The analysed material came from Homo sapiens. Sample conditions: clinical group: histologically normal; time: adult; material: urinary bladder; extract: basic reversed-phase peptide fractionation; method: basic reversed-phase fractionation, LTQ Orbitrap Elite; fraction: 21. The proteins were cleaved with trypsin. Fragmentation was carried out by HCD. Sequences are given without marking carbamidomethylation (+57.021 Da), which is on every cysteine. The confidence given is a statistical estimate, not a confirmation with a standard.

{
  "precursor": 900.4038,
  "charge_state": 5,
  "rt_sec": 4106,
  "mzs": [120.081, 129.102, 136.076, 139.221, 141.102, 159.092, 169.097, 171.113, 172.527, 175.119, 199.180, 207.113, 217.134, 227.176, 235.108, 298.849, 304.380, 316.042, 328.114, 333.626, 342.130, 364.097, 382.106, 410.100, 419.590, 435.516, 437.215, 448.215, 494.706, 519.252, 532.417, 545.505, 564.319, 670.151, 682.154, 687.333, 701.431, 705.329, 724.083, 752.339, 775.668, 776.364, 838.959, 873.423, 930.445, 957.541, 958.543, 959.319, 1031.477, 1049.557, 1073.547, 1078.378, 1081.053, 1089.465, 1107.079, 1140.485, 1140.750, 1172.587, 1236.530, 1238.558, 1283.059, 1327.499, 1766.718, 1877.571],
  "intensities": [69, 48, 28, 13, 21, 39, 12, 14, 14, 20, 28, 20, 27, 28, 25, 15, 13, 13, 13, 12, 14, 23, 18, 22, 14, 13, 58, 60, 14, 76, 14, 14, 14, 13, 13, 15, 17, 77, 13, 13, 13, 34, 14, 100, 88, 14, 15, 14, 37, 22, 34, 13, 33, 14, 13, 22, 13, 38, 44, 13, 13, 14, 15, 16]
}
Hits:
#1 FPDEDEILEKDEALEDEDN[Deamidated]KKDDGISFSNQTGPAWAGSER, 0.25
#2 FPDEDEILEKDEALEDEDNKKDDGISFSN[Deamidated]QTGPAWAGSER, 0.20
#3 FPDEDEILEKDEALEDEDNKKDDGISFSNQ[Deamidated]TGPAWAGSER, 0.15
The fragments leave the site open.
Assignments for the leading candidate:
| m/z | ion |
|---|---|
| 175.119 | y1 |
| 448.215 | y4 |
| 519.252 | y5 |
| 705.329 | y6 |
| 776.364 | y7 |
| 873.423 | y8 |
| 437.215 | y8 2+ |
| 930.445 | y9 |
| 1031.477 | y10 |
| 217.134 | a2 |
| 141.102 | internal PA-CO |
| 169.097 | internal PA |
| 171.113 | internal GI |
| 199.180 | internal IL-CO |
| 207.113 | internal SF-CO |
| 227.176 | internal IL |
| 235.108 | internal SF |
| 342.130 | internal PDE |
| 120.081 | imm. F |
| 159.092 | imm. W |